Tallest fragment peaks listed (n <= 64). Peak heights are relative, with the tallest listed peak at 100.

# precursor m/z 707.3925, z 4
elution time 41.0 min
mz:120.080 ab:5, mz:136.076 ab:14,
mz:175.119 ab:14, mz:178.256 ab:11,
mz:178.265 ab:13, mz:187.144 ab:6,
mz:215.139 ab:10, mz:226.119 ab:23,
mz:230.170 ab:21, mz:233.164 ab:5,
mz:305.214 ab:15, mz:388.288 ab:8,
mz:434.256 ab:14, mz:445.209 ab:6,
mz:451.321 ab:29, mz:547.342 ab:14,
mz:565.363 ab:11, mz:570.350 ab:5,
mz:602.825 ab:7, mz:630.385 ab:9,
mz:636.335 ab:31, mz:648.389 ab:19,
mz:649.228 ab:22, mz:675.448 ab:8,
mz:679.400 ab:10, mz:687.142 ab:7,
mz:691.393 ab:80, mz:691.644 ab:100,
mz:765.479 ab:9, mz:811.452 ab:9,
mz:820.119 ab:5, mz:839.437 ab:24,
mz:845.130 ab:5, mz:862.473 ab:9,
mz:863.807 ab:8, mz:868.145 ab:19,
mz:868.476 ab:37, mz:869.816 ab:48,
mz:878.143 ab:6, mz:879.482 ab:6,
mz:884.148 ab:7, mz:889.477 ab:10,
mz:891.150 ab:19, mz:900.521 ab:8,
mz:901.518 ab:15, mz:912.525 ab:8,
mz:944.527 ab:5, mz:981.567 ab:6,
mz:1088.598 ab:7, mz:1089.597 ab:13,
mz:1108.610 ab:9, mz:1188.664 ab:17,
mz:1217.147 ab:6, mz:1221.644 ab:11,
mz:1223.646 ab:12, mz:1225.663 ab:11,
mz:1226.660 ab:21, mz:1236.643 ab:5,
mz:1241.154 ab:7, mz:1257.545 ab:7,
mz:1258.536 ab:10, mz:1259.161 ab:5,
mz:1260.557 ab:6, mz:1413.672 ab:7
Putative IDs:
  [TMTpro]-ELTYQTEEDK[TMTpro]K[TMTpro]NLM[Oxidation]R - 90%
PTMs: a TMTpro tag on the N-terminus, a TMTpro tag on K10, a TMTpro tag on K11 and oxidation on M14
Formula: C104[13C]21H207N25[15N]6O39S
Explained intensity: 33%
Backbone bonds with an ion: 7 of 14
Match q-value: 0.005
Protein: Myosin-6 (Myh6, Q02566)
Residues: 1851-1865
Taxon: Mus musculus
Observed mass: 2825.541 Da
Residues whose order the peaks leave open: T6-D9, K10-M14
Matched peaks:
ion	m/z
y1	175.119
y10²⁺	944.527
b1	434.256
b2	547.342
b3	648.389
b4	811.452
b9	1413.672
y10-CH4SO²⁺	912.525
b3-H2O	630.385
parent-CH4SO⁴⁺	691.393
Imm-Y	136.076
whole tag	305.214
parent-CH4SO⁴⁺+i	691.644

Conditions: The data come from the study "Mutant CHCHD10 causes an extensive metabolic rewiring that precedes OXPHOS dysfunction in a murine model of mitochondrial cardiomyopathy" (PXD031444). The sample was sourced from Mus musculus. Sample details: material: heart. Digestion of the proteins employed trypsin. Instrument: Orbitrap Fusion Lumos (fragmentation by HCD).